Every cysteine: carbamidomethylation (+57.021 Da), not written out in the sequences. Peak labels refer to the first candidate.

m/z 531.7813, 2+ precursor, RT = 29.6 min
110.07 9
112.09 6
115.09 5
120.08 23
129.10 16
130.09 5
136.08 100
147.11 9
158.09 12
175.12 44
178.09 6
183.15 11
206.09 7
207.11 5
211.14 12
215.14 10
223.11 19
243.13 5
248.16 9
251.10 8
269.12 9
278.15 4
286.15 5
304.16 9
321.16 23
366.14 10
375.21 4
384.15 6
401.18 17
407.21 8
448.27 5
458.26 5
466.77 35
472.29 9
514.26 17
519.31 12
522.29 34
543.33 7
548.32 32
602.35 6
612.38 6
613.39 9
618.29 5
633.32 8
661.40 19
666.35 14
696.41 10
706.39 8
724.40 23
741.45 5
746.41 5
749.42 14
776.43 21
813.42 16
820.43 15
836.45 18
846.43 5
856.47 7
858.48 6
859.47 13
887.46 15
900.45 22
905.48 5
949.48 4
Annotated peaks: y1 at 175.12, y4 at 472.29, y5 at 543.33, y6 at 706.39, y7 at 820.43, y8 at 949.48, b2 at 243.13, y1-NH3 at 158.09, a2 at 215.14, immonium R-NH3 at 112.09, immonium Y at 136.08
Candidates:
* LENYAPLSR: 99%
Molecular formula: C47H75N13O15
Calculated monoisotopic mass: 1061.5506 Da
Error: -2.4 ppm
Intensity explained: 26%
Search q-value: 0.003
From protein: Cytochrome b-c1 complex subunit 2, mitochondrial (Uqcrc2, Q9DB77)
Position in protein: 52-60
Organism: Mus musculus
Residues the ladder does not order: P6-S8

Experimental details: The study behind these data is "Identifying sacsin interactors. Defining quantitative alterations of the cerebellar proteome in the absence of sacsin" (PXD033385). Organisms in this study: Homo sapiens and Mus musculus. Proteins were subjected to digestion with trypsin. Peptide fragmentation: HCD.